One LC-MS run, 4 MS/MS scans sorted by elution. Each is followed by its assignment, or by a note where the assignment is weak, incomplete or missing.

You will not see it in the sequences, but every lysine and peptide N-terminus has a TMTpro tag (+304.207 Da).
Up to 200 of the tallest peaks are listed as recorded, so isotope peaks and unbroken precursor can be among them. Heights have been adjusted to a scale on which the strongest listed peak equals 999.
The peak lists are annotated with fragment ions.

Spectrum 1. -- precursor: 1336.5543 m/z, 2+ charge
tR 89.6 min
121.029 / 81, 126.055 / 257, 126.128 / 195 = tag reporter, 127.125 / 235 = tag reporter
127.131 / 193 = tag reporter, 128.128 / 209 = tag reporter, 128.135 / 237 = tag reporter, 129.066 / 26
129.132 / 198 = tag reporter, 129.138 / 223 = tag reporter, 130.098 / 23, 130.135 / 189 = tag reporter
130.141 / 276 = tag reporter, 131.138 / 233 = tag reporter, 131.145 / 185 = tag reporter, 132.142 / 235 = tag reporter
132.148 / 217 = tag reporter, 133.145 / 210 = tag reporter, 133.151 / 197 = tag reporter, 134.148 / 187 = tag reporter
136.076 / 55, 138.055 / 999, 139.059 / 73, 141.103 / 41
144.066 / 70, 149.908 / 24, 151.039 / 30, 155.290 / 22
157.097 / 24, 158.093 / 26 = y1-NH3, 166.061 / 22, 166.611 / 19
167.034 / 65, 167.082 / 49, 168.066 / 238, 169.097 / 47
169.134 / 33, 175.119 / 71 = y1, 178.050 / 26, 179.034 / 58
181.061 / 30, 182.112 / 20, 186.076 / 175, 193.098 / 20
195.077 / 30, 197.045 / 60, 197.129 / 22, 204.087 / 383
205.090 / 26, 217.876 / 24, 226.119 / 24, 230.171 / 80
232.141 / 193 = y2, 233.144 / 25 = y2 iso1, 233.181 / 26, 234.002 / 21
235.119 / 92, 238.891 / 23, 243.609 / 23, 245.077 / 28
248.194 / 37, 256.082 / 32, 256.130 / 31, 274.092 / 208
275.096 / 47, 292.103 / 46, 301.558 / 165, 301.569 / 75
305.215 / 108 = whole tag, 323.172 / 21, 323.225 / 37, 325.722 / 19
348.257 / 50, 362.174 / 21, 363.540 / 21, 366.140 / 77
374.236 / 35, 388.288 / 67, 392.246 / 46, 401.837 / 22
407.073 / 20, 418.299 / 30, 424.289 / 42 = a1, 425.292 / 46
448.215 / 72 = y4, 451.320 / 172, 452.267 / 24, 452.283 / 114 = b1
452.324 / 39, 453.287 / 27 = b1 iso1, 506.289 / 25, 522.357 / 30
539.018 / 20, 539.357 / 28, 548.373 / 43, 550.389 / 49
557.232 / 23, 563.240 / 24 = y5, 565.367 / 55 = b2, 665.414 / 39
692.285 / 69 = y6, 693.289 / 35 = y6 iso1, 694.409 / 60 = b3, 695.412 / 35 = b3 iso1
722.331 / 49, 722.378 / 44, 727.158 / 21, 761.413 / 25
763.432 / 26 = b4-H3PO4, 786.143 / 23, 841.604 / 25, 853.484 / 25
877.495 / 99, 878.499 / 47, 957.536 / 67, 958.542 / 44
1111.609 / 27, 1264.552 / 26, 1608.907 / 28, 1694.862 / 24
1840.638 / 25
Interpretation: FLES[Phospho]AAADVSDEDEDEDTDGR picked at isotope +2
Posterior probability: 55%
Alternatives: FLESAAADVS[Phospho]DEDEDEDTDGR picked at isotope +2 (35%)
Localization is not certain.
Precursor neutral mass: 2671.094 Da (M+2 peak)

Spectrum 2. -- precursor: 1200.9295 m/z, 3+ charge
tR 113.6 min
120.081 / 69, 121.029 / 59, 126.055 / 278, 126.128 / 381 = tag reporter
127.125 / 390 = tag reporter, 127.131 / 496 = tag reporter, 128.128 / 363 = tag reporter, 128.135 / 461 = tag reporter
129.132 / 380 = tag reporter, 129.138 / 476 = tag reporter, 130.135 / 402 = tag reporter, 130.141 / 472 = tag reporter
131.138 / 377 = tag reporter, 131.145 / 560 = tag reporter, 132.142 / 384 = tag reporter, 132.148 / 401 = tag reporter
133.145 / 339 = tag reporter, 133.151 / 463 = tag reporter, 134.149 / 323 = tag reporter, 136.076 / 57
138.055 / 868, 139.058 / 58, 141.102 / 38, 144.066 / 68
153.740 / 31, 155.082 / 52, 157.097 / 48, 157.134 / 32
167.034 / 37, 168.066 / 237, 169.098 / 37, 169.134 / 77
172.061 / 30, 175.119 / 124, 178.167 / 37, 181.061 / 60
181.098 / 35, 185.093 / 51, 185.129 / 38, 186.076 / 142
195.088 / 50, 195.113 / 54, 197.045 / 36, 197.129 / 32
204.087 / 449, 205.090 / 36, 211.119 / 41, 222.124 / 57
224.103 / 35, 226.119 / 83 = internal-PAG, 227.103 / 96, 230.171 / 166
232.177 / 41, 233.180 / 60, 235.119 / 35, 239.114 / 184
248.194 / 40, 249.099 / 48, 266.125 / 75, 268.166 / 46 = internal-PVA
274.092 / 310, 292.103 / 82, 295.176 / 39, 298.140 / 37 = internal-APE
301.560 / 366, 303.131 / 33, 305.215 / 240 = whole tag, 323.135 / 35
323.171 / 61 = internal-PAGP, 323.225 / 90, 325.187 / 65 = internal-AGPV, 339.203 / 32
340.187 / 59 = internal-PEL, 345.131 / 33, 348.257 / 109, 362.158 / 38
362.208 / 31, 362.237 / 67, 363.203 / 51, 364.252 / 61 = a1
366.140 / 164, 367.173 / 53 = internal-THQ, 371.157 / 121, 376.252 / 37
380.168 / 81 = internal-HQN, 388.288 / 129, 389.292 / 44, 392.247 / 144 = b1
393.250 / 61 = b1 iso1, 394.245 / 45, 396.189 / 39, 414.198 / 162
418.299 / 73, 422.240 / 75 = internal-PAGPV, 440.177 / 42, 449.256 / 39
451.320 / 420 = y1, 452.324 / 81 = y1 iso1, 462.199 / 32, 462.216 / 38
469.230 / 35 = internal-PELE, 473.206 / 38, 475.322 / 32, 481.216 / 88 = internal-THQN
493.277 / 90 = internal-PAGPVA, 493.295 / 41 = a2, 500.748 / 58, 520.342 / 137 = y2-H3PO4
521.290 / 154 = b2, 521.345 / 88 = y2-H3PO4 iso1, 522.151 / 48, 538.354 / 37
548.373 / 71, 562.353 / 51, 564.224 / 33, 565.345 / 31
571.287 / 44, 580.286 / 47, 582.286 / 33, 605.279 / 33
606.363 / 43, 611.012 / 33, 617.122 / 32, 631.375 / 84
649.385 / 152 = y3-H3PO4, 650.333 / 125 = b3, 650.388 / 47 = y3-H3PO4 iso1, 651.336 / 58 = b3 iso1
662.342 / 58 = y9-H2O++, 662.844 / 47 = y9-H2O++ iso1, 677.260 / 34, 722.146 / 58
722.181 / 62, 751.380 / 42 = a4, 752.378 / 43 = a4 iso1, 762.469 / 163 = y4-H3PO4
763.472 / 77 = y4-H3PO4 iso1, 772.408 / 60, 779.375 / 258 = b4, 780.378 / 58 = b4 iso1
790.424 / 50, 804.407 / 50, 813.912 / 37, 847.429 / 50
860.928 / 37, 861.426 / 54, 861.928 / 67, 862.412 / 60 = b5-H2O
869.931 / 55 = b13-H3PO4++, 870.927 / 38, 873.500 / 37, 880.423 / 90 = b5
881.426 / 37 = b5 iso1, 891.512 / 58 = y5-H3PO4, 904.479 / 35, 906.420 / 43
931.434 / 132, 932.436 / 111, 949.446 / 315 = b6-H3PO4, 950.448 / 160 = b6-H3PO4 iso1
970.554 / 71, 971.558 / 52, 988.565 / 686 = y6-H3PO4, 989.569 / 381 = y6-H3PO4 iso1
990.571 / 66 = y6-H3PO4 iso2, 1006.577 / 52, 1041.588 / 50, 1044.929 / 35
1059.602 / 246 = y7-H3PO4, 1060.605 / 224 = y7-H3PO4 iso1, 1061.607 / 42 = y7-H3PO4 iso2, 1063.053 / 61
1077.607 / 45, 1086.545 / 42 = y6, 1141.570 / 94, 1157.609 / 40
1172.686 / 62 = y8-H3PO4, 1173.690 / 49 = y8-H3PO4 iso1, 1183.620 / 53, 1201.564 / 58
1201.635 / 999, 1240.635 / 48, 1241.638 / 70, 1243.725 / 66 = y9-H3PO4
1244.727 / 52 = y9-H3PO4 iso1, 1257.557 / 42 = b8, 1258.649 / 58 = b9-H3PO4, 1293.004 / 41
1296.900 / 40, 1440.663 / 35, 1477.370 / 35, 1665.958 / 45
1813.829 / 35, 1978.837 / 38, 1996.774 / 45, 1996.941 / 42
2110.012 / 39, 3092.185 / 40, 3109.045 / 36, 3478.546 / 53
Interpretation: SEEETS[Phospho]PLVTHQNPAGPVAIAPELES[Phospho]K picked at isotope +2
Posterior probability: 98%
Elemental formula: C138[13C]14H248N34[15N]4O57P2 | Calculated monoisotopic mass: 3597.7502 Da | Bonds covered: 8 of 26 | Precursor neutral mass: 3599.767 Da (M+2 peak)

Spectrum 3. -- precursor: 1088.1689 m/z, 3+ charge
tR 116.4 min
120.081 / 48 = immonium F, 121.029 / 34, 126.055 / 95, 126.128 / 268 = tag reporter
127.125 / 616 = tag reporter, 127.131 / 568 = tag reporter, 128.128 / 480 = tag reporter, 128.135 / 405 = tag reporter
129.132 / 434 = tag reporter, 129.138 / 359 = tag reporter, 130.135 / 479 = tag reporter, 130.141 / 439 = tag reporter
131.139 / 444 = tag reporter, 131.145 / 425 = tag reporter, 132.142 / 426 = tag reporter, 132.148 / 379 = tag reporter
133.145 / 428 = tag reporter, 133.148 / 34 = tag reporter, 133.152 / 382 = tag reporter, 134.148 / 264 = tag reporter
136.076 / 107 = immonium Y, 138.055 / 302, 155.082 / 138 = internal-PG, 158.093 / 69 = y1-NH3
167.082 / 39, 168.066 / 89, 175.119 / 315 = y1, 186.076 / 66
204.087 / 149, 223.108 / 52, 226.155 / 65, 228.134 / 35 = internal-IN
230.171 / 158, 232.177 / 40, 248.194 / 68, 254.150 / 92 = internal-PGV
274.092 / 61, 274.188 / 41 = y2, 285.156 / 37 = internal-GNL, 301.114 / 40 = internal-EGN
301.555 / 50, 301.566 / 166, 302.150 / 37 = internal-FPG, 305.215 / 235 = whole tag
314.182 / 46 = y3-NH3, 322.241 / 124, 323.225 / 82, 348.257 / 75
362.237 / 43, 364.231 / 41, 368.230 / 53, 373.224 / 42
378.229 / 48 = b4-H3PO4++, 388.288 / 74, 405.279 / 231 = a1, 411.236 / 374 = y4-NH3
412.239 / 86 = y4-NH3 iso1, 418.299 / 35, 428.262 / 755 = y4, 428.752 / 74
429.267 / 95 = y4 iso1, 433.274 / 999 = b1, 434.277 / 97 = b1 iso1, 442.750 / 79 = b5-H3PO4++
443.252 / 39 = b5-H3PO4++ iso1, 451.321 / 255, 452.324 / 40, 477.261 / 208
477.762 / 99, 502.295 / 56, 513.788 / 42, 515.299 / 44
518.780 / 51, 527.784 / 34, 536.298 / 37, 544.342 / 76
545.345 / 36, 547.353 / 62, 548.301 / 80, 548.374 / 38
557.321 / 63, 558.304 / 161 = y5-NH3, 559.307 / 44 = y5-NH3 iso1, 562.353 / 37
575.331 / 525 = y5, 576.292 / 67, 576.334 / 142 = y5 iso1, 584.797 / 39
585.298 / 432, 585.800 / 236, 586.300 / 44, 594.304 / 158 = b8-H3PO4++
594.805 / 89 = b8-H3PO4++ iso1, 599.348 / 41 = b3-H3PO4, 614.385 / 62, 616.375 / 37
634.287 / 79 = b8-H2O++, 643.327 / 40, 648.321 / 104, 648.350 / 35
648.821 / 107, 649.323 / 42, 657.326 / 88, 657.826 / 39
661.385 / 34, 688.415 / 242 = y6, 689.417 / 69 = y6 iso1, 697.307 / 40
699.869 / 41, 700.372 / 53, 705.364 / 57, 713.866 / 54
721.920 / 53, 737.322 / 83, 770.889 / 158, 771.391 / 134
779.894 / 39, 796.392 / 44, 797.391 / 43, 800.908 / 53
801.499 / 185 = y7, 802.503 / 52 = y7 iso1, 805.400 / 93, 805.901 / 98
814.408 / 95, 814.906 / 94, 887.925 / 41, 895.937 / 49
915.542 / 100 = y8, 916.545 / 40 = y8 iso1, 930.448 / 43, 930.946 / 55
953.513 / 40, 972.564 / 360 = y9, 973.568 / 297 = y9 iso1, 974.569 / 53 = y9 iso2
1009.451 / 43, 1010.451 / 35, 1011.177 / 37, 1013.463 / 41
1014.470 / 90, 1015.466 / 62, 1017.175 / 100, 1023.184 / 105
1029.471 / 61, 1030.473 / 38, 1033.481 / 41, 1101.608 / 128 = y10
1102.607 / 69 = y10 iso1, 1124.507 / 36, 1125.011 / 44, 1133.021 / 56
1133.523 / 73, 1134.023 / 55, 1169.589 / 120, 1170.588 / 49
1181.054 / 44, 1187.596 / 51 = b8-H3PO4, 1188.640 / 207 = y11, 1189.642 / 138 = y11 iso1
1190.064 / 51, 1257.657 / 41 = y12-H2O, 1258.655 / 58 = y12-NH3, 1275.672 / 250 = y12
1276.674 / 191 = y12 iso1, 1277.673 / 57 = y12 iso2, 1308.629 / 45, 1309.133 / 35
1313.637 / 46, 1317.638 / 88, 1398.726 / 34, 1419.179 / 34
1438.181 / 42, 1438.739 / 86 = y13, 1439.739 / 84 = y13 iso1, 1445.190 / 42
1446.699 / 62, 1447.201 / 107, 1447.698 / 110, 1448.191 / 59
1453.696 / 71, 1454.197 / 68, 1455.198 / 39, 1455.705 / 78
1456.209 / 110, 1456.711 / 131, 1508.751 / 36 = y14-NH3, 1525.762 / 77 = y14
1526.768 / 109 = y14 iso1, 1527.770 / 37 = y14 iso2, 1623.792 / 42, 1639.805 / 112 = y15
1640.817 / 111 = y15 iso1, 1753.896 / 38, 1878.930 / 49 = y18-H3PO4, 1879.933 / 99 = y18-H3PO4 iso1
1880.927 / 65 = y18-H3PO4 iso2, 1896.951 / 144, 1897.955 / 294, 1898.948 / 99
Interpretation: QPS[Phospho]RESTDGS[Phospho]INSYSSEGNLIFPGVR picked at isotope +1
Posterior probability: 70%
Alternatives: QPS[Phospho]RES[Phospho]TDGSINSYSSEGNLIFPGVR picked at isotope +1 (15%); QPS[Phospho]REST[Phospho]DGSINSYSSEGNLIFPGVR picked at isotope +1 (10%)
Localization is not certain.
Precursor neutral mass: 3261.485 Da (M+1 peak)

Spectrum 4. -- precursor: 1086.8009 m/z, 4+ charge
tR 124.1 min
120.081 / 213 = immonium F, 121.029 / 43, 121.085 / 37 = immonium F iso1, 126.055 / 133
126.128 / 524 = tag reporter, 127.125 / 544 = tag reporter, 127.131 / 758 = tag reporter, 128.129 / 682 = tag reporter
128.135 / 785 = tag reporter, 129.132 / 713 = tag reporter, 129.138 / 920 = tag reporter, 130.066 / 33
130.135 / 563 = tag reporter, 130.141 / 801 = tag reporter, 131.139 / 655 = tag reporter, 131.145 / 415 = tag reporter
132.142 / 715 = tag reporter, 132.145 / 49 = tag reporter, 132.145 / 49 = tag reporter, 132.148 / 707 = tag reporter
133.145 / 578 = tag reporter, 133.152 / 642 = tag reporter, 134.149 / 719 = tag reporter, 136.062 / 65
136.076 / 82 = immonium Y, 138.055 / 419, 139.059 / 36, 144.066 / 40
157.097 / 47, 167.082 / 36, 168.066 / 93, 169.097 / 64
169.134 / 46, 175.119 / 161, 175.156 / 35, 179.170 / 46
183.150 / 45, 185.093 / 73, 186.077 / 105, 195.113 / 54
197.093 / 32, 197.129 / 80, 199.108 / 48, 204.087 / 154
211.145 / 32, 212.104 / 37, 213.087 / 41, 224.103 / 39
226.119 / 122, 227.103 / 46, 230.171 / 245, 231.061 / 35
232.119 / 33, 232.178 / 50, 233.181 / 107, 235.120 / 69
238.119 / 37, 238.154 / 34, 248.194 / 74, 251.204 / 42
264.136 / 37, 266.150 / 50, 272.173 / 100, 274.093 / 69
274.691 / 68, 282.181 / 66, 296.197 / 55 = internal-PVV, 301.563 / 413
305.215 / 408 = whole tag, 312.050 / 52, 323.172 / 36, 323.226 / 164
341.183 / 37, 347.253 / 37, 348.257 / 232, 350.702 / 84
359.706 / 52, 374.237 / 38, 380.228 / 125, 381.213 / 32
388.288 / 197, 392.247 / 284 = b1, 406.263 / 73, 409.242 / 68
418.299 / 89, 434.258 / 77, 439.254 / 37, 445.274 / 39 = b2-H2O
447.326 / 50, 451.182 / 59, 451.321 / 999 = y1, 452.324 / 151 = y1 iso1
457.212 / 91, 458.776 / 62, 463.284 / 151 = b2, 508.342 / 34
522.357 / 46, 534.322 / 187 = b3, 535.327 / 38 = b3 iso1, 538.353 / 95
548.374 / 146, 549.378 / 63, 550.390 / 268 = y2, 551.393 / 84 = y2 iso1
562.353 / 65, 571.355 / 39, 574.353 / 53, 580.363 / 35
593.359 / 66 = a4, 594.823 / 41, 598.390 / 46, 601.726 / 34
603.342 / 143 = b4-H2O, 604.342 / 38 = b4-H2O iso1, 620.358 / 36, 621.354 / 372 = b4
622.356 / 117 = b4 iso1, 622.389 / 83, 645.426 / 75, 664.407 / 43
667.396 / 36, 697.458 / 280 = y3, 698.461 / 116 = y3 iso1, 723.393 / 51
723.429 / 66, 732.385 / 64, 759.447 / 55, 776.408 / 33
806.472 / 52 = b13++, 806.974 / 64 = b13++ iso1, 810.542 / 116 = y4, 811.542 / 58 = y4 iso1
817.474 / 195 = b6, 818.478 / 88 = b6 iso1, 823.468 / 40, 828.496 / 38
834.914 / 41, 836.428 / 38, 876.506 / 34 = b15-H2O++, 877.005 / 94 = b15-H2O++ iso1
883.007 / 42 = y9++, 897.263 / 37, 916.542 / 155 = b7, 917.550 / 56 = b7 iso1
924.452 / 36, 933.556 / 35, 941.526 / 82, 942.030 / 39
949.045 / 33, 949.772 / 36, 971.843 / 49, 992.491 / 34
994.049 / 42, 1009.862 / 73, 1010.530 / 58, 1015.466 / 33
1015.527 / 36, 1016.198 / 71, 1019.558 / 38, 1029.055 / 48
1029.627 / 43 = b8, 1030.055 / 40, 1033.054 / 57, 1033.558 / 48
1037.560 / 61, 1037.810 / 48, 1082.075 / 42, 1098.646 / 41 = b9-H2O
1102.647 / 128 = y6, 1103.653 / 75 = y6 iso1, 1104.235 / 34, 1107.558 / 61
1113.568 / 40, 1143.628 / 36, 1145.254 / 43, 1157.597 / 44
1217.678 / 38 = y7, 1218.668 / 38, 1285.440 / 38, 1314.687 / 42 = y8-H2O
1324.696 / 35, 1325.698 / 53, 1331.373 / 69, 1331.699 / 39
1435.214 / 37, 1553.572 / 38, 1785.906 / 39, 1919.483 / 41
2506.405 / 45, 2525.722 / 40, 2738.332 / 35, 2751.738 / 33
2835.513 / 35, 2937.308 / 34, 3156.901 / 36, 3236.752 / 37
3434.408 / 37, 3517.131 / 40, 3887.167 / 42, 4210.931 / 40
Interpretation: SAASPVVISIPERASES[Phospho]S[Phospho]SEEKDDYEIFVK picked at isotope +2
Posterior probability: 15%
Alternatives: SAASPVVISIPERASESS[Phospho]S[Phospho]EEKDDYEIFVK picked at isotope +2 (15%); SAASPVVISIPERASES[Phospho]SS[Phospho]EEKDDYEIFVK picked at isotope +2 (15%); SAASPVVISIPERAS[Phospho]ES[Phospho]SSEEKDDYEIFVK picked at isotope +2 (10%); none of these (45%)
Localization is not certain.
Precursor neutral mass: 4343.174 Da (M+2 peak)

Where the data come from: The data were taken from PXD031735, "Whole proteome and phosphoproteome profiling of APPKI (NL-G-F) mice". organism=Mus musculus. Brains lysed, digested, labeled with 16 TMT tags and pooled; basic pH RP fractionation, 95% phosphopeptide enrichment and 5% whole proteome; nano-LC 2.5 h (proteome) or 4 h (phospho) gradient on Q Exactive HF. Sample details: material: brain. The proteins were cleaved with trypsin. MS2 spectra: HCD, acquired on Q Exactive HF.